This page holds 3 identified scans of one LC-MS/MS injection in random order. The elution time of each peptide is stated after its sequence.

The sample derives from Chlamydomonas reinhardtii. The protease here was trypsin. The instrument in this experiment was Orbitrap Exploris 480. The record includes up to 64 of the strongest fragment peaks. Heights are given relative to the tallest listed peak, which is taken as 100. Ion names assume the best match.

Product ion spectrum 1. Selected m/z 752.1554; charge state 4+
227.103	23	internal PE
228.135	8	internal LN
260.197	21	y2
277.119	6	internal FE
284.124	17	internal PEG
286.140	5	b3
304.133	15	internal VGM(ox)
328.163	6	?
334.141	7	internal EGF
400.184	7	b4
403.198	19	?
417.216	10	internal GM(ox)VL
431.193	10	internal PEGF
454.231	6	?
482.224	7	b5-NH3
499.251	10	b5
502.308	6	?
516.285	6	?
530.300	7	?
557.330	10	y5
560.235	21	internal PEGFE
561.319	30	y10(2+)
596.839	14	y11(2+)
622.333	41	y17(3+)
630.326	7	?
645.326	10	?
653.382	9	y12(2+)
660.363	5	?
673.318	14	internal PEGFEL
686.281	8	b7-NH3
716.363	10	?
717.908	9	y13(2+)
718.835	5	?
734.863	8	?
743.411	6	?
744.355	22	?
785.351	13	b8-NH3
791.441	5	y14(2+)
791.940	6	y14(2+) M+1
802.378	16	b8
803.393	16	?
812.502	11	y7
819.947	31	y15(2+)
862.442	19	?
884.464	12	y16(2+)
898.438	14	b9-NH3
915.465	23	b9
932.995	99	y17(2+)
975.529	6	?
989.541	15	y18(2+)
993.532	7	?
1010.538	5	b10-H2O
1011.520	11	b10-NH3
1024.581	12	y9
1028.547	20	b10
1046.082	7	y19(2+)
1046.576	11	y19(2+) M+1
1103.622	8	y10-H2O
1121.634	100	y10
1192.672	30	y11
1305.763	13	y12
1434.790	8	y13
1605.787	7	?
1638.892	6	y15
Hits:
1. GDLNVGM(ox)VLILPEGFELAPPDRVPAEIK, 99%
Eluted at 102.5 min

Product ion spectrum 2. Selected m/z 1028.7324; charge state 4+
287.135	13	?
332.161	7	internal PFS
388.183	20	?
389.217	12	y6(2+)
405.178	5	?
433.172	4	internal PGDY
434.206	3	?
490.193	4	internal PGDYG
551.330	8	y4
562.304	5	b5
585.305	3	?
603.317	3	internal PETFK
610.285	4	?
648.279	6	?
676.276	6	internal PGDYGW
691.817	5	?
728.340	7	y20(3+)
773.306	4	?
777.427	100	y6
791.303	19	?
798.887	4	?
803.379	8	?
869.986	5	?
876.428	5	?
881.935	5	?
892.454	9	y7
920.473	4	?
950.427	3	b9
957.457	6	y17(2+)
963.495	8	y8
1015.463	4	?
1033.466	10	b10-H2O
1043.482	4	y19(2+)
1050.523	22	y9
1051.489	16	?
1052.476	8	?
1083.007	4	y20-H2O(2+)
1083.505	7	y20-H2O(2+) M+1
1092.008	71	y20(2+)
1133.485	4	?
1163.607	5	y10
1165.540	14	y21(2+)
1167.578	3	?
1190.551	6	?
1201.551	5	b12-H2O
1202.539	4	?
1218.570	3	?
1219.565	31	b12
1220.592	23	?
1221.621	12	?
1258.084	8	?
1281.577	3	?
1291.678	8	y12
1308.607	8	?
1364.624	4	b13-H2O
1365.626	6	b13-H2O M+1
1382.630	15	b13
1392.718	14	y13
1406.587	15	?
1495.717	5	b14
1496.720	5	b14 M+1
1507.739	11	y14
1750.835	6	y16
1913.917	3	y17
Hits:
1. FLGPFSEGDTPAYLTGEFPGDYGWDTAGLSADPETFKR, 99%
Eluted at 103.1 min

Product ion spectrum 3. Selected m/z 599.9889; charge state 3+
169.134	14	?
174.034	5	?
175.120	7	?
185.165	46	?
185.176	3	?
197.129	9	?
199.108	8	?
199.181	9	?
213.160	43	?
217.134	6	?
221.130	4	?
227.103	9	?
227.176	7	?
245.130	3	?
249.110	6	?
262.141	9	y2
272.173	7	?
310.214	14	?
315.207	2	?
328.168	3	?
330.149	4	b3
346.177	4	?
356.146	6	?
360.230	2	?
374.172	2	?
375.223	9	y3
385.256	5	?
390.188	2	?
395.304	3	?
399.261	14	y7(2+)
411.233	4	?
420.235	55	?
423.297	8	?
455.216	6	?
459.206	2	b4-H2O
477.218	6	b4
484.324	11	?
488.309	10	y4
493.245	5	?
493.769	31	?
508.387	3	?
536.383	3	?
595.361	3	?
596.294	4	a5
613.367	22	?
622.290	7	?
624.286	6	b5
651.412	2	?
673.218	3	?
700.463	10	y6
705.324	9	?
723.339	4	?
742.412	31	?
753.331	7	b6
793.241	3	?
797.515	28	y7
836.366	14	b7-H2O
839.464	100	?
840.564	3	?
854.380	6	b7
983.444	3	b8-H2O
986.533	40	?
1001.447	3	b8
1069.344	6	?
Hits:
1. MPTFFETFPVLLLDK, 99%
Probably mixed in: LVFPEEVLPR, charge 2, m/z 599.85; its peaks: y1 at 175.120, b2 at 213.160, y2 at 272.173, b3 at 360.230, y3 at 385.256, y4 at 484.324, y5 at 613.367, y6 at 742.412, y7 at 839.464, y8 at 986.533
Eluted at 116.6 min